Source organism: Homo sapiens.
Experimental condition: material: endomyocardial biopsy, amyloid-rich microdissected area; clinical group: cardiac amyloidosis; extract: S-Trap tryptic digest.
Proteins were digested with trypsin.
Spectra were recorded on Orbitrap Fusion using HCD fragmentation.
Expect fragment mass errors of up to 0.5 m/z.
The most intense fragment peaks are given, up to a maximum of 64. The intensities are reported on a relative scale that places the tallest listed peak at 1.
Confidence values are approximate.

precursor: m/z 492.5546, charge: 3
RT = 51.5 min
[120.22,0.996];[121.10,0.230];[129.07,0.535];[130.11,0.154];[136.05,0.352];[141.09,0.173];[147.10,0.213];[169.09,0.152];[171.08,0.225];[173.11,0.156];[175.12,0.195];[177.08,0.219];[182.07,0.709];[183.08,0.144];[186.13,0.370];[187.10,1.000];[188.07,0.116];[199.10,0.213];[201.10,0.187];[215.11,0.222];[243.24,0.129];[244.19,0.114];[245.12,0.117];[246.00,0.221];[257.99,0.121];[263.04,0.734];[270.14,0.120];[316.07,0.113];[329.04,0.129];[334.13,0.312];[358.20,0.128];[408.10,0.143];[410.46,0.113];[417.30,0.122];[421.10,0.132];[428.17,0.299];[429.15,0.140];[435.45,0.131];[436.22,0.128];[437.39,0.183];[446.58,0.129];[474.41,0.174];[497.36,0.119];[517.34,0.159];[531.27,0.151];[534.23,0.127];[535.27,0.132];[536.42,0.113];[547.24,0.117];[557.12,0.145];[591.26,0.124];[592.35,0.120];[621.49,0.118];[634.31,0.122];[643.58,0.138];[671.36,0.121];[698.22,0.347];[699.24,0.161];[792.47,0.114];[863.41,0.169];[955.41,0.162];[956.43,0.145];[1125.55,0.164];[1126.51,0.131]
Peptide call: DM(ox)ASNYKELGFQG (prob. 0.99)
Modifications: oxidation on M2 | Elemental formula: C63H94N16O23S | Precursor mass error: +1.4 ppm | Explained intensity: 38% | Bonds covered: 7 of 12 | From protein: Myoglobin (MB, P02144) | Residues: 142-154 | Neutral mass: 1474.642 Da | Order not shown by the fragments: D1-M2, N5-Y6, K7-E8, F11-G13
Annotated peaks:
| m/z | ion |
|---|---|
| 120.22 | Imm-F |
| 136.05 | Imm-Y |
| 186.13 | y2-H2O |
| 187.10 | y2-NH3 |
| 245.12 | b2-H2O |
| 263.04 | b2 |
| 316.07 | b3-H2O |
| 334.13 | b3 |
| 408.10 | y4 |
| 421.10 | b4 |
| 698.22 | b6 |
| 699.24 | b6 M+1 |
| 955.41 | b8 |
| 1125.55 | b10 |
| 1126.51 | b10 M+1 |